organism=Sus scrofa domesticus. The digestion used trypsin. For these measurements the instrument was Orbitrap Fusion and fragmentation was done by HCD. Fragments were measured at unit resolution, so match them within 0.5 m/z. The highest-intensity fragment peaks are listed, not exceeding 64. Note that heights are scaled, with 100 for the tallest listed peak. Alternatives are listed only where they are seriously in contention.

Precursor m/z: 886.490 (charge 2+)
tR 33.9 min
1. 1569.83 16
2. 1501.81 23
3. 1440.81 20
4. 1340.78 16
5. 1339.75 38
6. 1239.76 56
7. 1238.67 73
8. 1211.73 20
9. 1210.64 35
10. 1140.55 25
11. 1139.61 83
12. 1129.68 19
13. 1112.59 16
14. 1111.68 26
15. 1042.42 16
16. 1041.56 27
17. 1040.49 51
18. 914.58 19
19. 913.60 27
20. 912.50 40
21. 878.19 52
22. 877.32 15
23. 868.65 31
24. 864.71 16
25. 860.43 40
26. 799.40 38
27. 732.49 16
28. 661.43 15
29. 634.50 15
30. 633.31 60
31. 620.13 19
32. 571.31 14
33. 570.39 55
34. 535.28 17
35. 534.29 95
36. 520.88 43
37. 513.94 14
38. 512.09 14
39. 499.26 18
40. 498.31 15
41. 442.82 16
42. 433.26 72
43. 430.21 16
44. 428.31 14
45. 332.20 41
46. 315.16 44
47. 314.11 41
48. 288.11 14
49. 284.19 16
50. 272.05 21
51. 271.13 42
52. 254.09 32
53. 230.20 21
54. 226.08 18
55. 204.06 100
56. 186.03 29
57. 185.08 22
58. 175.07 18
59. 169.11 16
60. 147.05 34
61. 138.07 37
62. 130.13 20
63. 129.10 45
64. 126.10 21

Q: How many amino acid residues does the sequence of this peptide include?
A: 17 amino acid residues.

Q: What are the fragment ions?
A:
147.05,y1
204.06,y2
332.20,y3
433.26,y4
534.29,y5
633.31,y6
732.49,y7
860.43,y8
1501.81,y15
271.13,b2
799.40,b8
912.50,b9
1040.49,b10
520.88,b10++
1139.61,b11
570.39,b11++
1238.67,b12
620.13,b12++
1339.75,b13
1440.81,b14
129.10,y1-H2O
186.03,y2-H2O
314.11,y3-H2O
315.16,y3-NH3
254.09,b2-NH3
877.32,prec-H2O++
535.28,y5 iso1
634.50,y6 iso1
913.60,b9 iso1
1041.56,b10 iso1
1140.55,b11 iso1
1239.76,b12 iso1
1340.78,b13 iso1

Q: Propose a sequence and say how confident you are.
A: NRPSSGSLIQVVTTQGK (very strong, 99%)